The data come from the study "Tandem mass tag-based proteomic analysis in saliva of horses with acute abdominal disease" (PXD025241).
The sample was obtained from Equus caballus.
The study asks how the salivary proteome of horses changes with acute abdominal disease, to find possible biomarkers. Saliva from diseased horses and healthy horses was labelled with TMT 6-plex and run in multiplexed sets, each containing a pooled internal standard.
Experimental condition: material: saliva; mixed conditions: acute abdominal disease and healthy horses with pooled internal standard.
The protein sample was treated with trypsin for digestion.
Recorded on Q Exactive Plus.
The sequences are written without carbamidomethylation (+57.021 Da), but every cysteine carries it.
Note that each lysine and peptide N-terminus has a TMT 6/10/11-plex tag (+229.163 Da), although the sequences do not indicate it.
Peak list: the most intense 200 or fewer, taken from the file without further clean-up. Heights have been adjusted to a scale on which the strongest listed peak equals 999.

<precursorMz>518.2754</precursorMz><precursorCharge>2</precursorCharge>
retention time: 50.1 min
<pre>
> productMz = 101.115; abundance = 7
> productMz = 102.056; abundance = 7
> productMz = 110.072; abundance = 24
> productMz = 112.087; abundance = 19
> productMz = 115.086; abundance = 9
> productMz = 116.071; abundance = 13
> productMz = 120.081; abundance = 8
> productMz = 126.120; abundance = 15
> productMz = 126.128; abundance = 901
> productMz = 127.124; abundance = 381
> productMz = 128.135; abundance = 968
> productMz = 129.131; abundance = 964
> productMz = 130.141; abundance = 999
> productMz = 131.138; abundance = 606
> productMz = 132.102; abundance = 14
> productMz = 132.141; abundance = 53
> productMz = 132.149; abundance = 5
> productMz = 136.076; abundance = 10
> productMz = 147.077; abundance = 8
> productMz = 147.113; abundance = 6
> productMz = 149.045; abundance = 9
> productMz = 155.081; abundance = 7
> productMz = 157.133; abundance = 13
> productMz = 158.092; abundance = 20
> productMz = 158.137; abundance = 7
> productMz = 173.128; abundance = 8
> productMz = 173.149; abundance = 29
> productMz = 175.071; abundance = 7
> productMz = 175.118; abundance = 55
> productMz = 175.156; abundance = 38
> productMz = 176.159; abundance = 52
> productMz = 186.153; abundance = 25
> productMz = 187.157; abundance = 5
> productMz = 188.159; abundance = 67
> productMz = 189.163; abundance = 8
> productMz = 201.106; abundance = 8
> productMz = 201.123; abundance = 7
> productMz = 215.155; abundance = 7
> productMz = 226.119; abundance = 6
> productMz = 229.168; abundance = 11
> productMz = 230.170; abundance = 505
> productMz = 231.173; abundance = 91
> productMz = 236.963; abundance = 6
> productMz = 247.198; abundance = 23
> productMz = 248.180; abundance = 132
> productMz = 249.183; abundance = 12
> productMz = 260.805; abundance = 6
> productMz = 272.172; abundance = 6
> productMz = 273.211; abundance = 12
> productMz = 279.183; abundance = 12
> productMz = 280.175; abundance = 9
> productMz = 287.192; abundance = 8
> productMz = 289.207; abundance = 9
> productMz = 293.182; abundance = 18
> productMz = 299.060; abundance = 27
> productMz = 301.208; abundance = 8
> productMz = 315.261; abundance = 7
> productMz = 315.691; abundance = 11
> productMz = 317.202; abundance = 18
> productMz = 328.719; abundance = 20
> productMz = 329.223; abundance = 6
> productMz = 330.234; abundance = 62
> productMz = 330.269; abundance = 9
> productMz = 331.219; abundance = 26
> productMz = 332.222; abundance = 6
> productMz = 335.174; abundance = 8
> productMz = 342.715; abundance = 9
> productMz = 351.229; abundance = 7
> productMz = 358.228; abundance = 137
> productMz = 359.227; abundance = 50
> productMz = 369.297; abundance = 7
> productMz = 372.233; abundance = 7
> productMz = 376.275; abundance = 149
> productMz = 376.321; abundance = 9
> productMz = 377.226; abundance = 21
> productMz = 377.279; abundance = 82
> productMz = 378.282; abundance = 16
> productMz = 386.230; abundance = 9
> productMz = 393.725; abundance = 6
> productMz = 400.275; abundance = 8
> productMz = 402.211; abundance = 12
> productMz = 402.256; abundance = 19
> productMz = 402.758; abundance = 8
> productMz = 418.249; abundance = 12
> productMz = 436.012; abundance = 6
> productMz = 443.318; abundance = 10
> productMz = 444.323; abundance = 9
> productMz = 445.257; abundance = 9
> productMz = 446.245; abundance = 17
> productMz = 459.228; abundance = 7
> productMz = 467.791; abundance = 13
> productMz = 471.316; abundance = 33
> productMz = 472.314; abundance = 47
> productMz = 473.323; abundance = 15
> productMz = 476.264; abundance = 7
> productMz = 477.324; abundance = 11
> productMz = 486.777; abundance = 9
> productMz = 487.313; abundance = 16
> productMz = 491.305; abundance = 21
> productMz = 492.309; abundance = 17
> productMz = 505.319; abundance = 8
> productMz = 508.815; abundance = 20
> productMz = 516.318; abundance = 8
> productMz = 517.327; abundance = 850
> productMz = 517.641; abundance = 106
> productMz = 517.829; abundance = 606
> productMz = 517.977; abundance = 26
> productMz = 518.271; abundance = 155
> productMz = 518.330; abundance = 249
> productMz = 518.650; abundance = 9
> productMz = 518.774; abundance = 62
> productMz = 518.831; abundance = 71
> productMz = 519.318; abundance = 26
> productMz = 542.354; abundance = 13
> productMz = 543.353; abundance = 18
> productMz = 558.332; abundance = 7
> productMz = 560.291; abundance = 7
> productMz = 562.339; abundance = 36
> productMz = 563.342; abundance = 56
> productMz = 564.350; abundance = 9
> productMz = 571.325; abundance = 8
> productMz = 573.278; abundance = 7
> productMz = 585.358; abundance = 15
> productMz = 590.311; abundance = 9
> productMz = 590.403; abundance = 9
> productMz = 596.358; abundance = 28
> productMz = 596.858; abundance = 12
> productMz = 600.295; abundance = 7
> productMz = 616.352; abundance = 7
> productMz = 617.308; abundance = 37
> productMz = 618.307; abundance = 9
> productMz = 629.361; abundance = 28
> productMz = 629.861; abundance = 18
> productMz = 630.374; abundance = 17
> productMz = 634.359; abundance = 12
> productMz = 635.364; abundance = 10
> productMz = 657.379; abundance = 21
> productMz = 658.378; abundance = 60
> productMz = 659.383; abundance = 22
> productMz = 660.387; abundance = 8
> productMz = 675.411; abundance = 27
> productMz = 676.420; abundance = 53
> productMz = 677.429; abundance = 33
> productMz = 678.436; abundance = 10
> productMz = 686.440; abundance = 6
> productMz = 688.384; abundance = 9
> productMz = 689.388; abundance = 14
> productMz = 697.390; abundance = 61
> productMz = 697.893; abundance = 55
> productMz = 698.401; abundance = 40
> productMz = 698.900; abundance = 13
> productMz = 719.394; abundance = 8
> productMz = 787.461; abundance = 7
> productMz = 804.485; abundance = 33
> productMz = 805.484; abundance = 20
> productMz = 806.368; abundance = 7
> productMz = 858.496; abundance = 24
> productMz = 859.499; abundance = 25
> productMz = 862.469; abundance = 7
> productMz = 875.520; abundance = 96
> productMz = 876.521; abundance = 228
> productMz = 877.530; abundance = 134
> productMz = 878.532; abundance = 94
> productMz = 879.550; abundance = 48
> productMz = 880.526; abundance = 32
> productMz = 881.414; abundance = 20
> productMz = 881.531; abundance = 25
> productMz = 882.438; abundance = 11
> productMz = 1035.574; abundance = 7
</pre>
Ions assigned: 175.12 (y1) | 476.26 (y4) | 590.31 (y5) | 317.20 (b1) | 446.25 (b2) | 560.29 (b3) | 617.31 (b4) | 158.09 (y1-NH3) | 402.21 (y3-NH3) | 459.23 (y4-NH3) | 573.28 (y5-NH3) | 289.21 (a1) | 418.25 (a2) | 518.27 (prec++) | 102.06 (Imm-E) | 112.09 (Imm-R-NH3) | 120.08 (Imm-F) | 230.17 (cleaved tag) | 126.12 (reporter) | 126.13 (reporter) | 127.12 (reporter) | 128.14 (reporter) | 129.13 (reporter) | 130.14 (reporter) | 131.14 (reporter) | 132.14 (reporter iso1) | 231.17 (cleaved tag iso1) | 518.77 (prec++ iso1) | 618.31 (b4 iso1)
Best hit: SENGPFR
Confidence: 0.35